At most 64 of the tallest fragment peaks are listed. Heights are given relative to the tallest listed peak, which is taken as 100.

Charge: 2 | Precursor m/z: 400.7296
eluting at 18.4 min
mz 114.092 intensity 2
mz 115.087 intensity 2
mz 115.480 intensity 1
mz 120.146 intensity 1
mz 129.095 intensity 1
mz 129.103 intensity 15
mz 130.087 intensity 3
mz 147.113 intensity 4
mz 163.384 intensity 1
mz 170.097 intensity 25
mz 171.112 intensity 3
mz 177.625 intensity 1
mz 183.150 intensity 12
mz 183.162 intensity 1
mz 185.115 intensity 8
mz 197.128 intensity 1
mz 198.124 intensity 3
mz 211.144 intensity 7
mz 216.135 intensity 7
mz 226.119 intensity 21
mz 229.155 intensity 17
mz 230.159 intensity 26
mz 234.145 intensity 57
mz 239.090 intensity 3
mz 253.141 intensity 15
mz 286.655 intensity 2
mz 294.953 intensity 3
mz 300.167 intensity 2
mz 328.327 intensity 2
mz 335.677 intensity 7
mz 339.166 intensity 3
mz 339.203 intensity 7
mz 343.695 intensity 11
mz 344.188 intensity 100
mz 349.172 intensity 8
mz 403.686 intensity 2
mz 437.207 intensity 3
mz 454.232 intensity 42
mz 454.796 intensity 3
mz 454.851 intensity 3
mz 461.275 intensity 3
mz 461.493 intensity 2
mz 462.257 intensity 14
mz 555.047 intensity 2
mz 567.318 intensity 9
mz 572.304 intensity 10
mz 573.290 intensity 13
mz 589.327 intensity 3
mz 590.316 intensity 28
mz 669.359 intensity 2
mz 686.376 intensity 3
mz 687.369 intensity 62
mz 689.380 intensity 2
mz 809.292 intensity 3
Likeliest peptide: LPQLN(+0.98)SK
Posterior probability: 0.98
Also possible: none
Mods: deamidation on N5
Theoretical neutral mass: 799.4440 Da
Precursor error: +0.8 ppm
Share of listed intensity explained: 74%
Bond coverage: 6 of 6
Order not fixed by the main ion series: none
Fragment matches: y(6)²⁺ at 344.188 | y(6) at 687.369 | y(2) at 234.145 | internal PQLN(+0.98) at 454.232 | y(5) at 590.316 | internal PQ at 226.119 | y(1)-H2O at 129.103 | y(4) at 462.257 | y(5)-NH3 at 573.290 | a(2) at 183.150 | y(5)-H2O at 572.304 | b(5) at 567.318 | y(3) at 349.172 | y(2)-H2O at 216.135 | b(2) at 211.144 | b(3) at 339.203 | y(6)-NH3²⁺ at 335.677 | y(1) at 147.113 | internal PQ-CO at 198.124 | y(1)-NH3 at 130.087 | y(5)-H2O²⁺ at 286.655 | y(6)-H2O at 669.359

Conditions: Sample organism: Homo sapiens. The peptides come from proteins digested with trypsin. The fragmentation method was HCD.